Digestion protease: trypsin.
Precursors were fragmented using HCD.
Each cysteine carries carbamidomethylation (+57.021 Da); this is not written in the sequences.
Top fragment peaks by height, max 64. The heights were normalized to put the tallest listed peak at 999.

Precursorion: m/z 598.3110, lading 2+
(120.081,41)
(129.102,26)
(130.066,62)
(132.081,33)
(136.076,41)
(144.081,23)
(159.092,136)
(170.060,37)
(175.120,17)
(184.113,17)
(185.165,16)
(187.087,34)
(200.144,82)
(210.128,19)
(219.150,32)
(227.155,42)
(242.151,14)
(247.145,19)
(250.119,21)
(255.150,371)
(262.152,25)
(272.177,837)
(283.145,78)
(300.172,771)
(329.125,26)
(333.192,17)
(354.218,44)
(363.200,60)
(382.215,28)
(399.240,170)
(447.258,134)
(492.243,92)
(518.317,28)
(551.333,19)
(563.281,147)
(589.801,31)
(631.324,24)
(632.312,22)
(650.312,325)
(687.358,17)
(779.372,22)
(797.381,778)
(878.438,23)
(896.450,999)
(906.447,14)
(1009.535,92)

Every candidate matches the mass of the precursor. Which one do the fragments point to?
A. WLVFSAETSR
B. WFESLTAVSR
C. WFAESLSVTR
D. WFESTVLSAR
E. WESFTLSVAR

A, peptide WLVFSAETSR. Matched fragment ions of the b and y series: 11 for A, 3 for B, 2 for C, 3 for D and 2 for E.

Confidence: near certain, 99%
Interpreted peaks: y(8) (896.450); a(2) (272.177); y(7) (797.381); b(2) (300.172); y(6) (650.312); b(3) (399.240); y(5) (563.281); imm(W) (159.092); y(9) (1009.535); y(4) (492.243); y(3) (363.200); imm(F) (120.081); internal-VF-CO (219.150); p-NH3²⁺ (589.801); y(2) (262.152); y(8)-H2O (878.438); y(7)-H2O (779.372); internal-VF (247.145); y(1) (175.120)